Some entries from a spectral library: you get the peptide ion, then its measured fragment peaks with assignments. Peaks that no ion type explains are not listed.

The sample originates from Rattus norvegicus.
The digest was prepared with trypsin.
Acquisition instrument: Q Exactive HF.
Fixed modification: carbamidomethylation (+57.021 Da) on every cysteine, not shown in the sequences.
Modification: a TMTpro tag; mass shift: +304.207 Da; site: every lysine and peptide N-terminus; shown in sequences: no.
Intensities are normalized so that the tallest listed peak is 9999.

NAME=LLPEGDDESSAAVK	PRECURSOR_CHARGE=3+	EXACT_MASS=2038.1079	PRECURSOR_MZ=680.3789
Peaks
305.2144 ... 2675 "cleaved tag"
390.3038 ... 2708 "a1"
418.2984 ... 6903 "b1"
451.3198 ... 9999 "y1"
514.1778 ... 2339 "internal PEGDD"
531.3823 ... 9470 "b2"
550.3881 ... 3391 "y2"
621.4254 ... 2877 "y3"
757.4778 ... 2886 "b4"
929.5231 ... 1371 "b6"
1044.5542 ... 1972 "b7"
END
Match confidence: very strong

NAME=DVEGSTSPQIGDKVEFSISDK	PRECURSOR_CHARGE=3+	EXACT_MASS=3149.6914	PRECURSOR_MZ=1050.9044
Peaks
305.2143 ... 522 "cleaved tag"
420.2412 ... 1012 "b1"
451.3197 ... 1374 "y1"
519.3094 ... 478 "b2"
648.3523 ... 831 "b3"
653.3787 ... 1139 "y3"
792.4058 ... 501 "b5"
853.4946 ... 825 "y5"
893.4525 ... 615 "b6"
962.0198 ... 464 "b13++"
962.4739 ... 582 "b7-H2O"
980.4841 ... 1416 "b7"
1000.5632 ... 823 "y6"
1129.6075 ... 1104 "y7"
1205.5962 ... 774 "b9"
1228.6746 ... 525 "y8"
1318.6787 ... 675 "b10"
1490.7296 ... 756 "b12"
1660.9766 ... 1321 "y9"
1833.0236 ... 1080 "y11"
1946.1101 ... 453 "y12"
2022.0992 ... 755 "b14"
2151.1423 ... 786 "b15"
2171.2200 ... 1412 "y14"
2298.2085 ... 464 "b16"
2385.2402 ... 466 "b17"
2503.3523 ... 458 "y18"
2700.3862 ... 775 "b20"
2731.4631 ... 417 "y20"
3150.6978 ... 9999 "parent"
END
Match confidence: very strong

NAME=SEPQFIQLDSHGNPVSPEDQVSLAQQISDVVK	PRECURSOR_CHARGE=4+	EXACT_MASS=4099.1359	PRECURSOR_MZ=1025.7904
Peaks
451.3199 ... 6020 "y1"
470.1882 ... 1086 "internal PEDQ"
521.2893 ... 1317 "b2"
550.3885 ... 5766 "y2"
649.4571 ... 1716 "y3"
656.2892 ... 675 "internal PEDQVS"
746.4011 ... 1053 "b4"
764.4843 ... 1741 "y4"
851.5156 ... 5781 "y5"
893.4693 ... 1371 "b5"
964.5991 ... 2341 "y6"
1092.6602 ... 854 "y7"
1220.7173 ... 642 "y8"
1247.6987 ... 628 "b8"
1362.7249 ... 1214 "b9"
1449.7551 ... 620 "b10"
1586.8153 ... 971 "b11"
1643.8344 ... 1489 "b12"
1729.8809 ... 1407 "a13"
1739.8594 ... 883 "b13-H2O"
1757.8770 ... 9999 "b13"
1854.9299 ... 1537 "b14"
1926.0066 ... 1769 "a15"
1936.9736 ... 870 "b15-NH3"
1953.9987 ... 9296 "b15"
2023.0197 ... 7499 "b16-H2O"
2041.0305 ... 7187 "b16"
2267.1223 ... 1166 "b18"
2382.1538 ... 3252 "b19"
2510.2126 ... 3493 "b20"
2591.2654 ... 743 "b21-H2O"
2609.2810 ... 3178 "b21"
2678.3013 ... 2467 "b22-H2O"
2696.3123 ... 1416 "b22"
2791.3867 ... 1217 "b23-H2O"
2809.3982 ... 800 "b23"
2880.4370 ... 1412 "b24"
3136.5498 ... 713 "b26"
END
Match confidence: very strong